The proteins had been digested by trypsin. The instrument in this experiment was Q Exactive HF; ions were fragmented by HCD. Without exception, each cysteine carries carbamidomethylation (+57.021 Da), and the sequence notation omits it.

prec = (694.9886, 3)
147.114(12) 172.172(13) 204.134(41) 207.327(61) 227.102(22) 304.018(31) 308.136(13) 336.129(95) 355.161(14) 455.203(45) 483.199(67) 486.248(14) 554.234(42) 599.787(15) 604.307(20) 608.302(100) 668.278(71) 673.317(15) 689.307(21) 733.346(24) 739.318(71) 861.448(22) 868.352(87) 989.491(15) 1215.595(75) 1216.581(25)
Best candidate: [-17.0265]-QSHFANAEPEQKEQGSQGK
Confidence: 99%
Could also be: -
Formula: C87H131N27O33
Monoisotopic mass: 2081.9403 Da
Cleavages seen: 12 of 18
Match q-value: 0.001
Measured neutral mass: 2081.944 Da
Peak identities: y1 = 147.11, y2 = 204.13, y6 = 604.31, y7 = 733.35, y8 = 861.45, y9 = 989.49, y11 = 1215.60, y11²⁺ = 608.30, b3 = 336.13, b4 = 483.20, b5 = 554.23, b6 = 668.28, b7 = 739.32, b8 = 868.35, y9-H2O²⁺ = 486.25, y11-NH3²⁺ = 599.79, a3 = 308.14, a4 = 455.20, precursor-NH3³⁺ = 689.31, int. EP = 227.10, int. PEQ = 355.16